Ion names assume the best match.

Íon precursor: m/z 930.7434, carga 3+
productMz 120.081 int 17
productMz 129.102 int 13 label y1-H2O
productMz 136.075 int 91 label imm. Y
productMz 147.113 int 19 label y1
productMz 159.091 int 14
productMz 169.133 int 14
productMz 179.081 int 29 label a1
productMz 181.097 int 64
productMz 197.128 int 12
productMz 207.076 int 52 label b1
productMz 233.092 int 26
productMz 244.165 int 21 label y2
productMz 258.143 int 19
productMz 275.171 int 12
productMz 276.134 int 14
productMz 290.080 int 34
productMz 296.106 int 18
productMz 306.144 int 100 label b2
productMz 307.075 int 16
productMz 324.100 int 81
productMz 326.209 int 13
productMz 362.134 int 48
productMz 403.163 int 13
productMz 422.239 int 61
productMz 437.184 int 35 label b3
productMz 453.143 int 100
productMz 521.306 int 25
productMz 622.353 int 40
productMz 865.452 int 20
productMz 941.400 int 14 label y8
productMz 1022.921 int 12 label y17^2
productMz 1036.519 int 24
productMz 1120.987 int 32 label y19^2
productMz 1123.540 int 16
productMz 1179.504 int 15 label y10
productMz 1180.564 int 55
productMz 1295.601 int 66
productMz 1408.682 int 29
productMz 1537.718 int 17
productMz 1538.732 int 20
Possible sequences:
- (carb)-YVMLPVADQYDC(cam)ITHYEGSTC(cam)PK, 40%

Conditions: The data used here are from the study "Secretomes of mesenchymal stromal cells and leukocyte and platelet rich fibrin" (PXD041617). Taxonomy: Homo sapiens. Experimental condition: material: L-PRF conditioned medium; extract: conditioned medium, 3 kDa ultrafiltration. Digestion enzyme: trypsin. The fragmentation method was HCD, and the measurements were made on LTQ Orbitrap Elite.